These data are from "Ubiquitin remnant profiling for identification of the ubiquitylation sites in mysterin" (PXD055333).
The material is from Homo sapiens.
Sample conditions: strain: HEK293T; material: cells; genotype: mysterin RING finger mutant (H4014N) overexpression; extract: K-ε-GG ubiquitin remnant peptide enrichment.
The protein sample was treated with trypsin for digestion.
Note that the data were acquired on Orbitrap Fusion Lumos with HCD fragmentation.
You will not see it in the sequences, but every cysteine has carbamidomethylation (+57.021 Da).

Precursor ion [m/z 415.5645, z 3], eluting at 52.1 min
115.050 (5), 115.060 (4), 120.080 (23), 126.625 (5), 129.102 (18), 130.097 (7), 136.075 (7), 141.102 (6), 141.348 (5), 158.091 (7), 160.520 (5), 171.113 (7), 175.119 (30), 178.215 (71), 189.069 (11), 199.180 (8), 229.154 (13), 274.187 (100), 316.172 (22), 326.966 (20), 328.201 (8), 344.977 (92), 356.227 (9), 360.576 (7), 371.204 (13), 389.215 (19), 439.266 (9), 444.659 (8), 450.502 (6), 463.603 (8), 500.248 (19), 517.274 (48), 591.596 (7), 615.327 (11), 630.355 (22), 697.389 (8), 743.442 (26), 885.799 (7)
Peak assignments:
175.119  y1
274.187  y2
389.215  y3
517.274  y4
630.355  y5
743.442  y6
189.069  b2
615.327  b5
158.091  y1-NH3
371.204  y3-H2O
500.248  y4-NH3
356.227  int. K[GG]L
Proposed sequence: MGAK[GG]LLQDVR
Posterior probability: 99%
PTMs: a diglycine remnant of ubiquitin on K4
Chemical formula: C52H93N17O16S
Precursor mass error: +0.8 ppm
Bond coverage: 7 of 9
Species: Homo sapiens
Order not shown by the fragments: M1-G2, A3-K4